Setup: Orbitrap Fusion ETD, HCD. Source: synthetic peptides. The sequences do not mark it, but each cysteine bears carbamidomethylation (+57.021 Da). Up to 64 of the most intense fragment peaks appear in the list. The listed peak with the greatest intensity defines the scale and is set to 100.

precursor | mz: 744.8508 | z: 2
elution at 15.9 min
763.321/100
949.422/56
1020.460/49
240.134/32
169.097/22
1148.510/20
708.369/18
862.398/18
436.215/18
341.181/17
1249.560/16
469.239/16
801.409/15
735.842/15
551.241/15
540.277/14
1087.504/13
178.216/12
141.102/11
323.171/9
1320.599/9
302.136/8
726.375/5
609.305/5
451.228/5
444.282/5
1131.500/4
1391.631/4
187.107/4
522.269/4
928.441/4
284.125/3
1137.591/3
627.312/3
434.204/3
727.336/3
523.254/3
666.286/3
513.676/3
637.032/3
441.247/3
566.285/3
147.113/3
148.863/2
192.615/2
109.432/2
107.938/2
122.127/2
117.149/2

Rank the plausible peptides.
PAATQASVPDDSSSR
Assignment confidence: confident

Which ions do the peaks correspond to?
141.102 -> a2; 169.097 -> b2; 187.107 -> internal SV; 240.134 -> b3; 323.171 -> b4-H2O; 341.181 -> b4; 436.215 -> y4; 441.247 -> a5; 451.228 -> b5-H2O; 469.239 -> b5; 522.269 -> b6-H2O; 523.254 -> b6-NH3; 540.277 -> b6; 551.241 -> y5; 609.305 -> b7-H2O; 627.312 -> b7; 708.369 -> b8-H2O; 726.375 -> b8; 735.842 -> prec-H2O++; 763.321 -> y7; 862.398 -> y8; 949.422 -> y9; 1020.460 -> y10; 1131.500 -> y11-NH3; 1148.510 -> y11; 1249.560 -> y12; 1320.599 -> y13; 1391.631 -> y14

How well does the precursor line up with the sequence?
We calculate m/z 744.8499, so the error is +1.2 ppm.

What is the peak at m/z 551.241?
Assignment for m/z 551.241: y5, i.e. the last 5 residues (DSSSR), charge 1+.

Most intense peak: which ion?
The signal at m/z 763.321 is annotated y7: the last 7 residues (PDDSSSR), charge 1+.